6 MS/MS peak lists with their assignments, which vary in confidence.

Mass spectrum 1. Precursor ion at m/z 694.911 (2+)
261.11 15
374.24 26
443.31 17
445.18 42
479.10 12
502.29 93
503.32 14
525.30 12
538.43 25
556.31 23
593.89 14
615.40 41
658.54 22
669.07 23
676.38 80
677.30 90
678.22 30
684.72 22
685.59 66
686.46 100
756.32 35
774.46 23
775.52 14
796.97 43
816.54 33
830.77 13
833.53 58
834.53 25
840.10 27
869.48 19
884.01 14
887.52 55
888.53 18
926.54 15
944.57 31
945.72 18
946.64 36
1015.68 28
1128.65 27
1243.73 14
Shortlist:
1. SLELLFALGALNK | 99%
PTMs: none; Theoretical neutral mass: 1387.8075 Da; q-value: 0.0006; Observed mass: 1387.807 Da
Peak identities: {"261.11": "y2", "374.24": "y3", "443.31": "b4", "445.18": "y4", "502.29": "y5", "503.32": "y5 M+1", "538.43": "b5-H2O", "556.31": "b5", "615.40": "y6", "685.59": "precursor-H2O++", "686.46": "y7", "774.46": "b7", "775.52": "b7 M+1", "833.53": "y8", "834.53": "y8 M+1", "869.48": "b8-H2O", "887.52": "b8", "888.53": "b8 M+1", "926.54": "b9-H2O", "944.57": "b9", "945.72": "b9 M+1", "946.64": "y9", "1015.68": "b10", "1128.65": "b11"}

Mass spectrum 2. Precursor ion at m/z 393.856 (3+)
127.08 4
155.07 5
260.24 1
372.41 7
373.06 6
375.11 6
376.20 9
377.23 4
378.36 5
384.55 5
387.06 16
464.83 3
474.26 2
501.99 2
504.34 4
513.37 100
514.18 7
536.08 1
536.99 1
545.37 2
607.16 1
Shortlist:
1. GPPDSDHIWR | 90%
PTMs: none; Theoretical neutral mass: 1178.5469 Da; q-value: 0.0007; Observed mass: 1178.546 Da
Peak identities: {"127.08": "a2", "155.07": "b2", "375.11": "y9+++", "464.83": "y7++", "504.34": "y8-H2O++", "513.37": "y8++"}

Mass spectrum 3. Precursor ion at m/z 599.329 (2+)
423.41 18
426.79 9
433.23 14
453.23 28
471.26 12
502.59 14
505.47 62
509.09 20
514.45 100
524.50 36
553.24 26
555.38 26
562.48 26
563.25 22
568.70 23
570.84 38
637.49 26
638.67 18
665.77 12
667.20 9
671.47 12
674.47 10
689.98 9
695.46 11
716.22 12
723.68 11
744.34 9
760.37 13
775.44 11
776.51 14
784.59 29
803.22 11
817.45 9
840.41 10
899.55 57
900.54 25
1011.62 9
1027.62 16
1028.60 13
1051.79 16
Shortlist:
1. GLQDFITYLK | 99%
PTMs: none; Theoretical neutral mass: 1196.6441 Da; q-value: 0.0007; Observed mass: 1196.643 Da
Peak identities: {"423.41": "y3", "505.47": "y8-H2O++", "514.45": "y8++", "524.50": "y4", "570.84": "y9++", "637.49": "y5", "674.47": "b6", "775.44": "b7", "784.59": "y6", "899.55": "y7", "900.54": "y7 M+1", "1027.62": "y8", "1028.60": "y8 M+1", "1051.79": "b9"}

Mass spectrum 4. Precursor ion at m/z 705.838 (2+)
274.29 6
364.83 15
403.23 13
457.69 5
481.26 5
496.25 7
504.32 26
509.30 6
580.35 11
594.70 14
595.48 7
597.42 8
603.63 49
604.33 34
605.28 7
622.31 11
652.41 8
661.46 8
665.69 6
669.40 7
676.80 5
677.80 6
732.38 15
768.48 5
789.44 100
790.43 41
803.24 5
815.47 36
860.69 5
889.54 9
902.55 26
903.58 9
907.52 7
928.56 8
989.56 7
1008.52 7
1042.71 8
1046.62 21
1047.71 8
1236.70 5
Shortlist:
1. GFC[Carbamidomethyl]GSIGEVTEVR | 99%
PTMs: carbamidomethylation on C3; Theoretical neutral mass: 1409.6609 Da; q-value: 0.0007; Observed mass: 1409.661 Da
Peak identities: {"274.29": "y2", "403.23": "y3", "481.26": "a5", "504.32": "y4", "509.30": "b5", "603.63": "y11++ or y5", "622.31": "b6", "661.46": "b7-H2O", "732.38": "y6", "789.44": "y7", "790.43": "y7 M+1", "889.54": "b9-H2O", "902.55": "y8", "903.58": "y8 M+1", "907.52": "b9", "989.56": "y9", "1008.52": "b10", "1046.62": "y10", "1047.71": "y10 M+1", "1236.70": "b12"}

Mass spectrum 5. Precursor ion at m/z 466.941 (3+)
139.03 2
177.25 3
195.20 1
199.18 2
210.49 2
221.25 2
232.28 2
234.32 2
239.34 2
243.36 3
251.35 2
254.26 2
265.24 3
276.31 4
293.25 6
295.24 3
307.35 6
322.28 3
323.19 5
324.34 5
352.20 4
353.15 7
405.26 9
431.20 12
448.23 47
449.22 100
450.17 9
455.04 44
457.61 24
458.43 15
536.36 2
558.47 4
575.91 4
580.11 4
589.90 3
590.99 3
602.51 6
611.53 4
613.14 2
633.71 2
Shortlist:
1. RPVHPKASHITR | 90%
PTMs: none; Theoretical neutral mass: 1397.8004 Da; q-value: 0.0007; Observed mass: 1397.801 Da
Peak identities: {"254.26": "b2", "276.31": "y2", "353.15": "b3", "455.04": "y8++"}

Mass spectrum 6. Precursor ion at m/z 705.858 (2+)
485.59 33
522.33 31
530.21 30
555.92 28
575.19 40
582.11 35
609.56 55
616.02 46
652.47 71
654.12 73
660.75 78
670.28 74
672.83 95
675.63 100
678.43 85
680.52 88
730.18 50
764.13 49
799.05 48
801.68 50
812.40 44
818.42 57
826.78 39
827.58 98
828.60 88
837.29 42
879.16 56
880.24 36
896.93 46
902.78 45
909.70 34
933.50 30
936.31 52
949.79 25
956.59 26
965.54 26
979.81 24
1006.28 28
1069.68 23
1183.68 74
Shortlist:
1. KWYMNILEADK | 40%
Observed mass: 1409.701 Da
Peak identities: {"575.19": "y5", "933.50": "y8", "949.79": "b7"}

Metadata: The sample under study is from Arabidopsis thaliana. Proteins were digested with trypsin. The spectra were recorded on LTQ Orbitrap Velos. Fragments were measured at unit resolution, so match them within 0.5 m/z.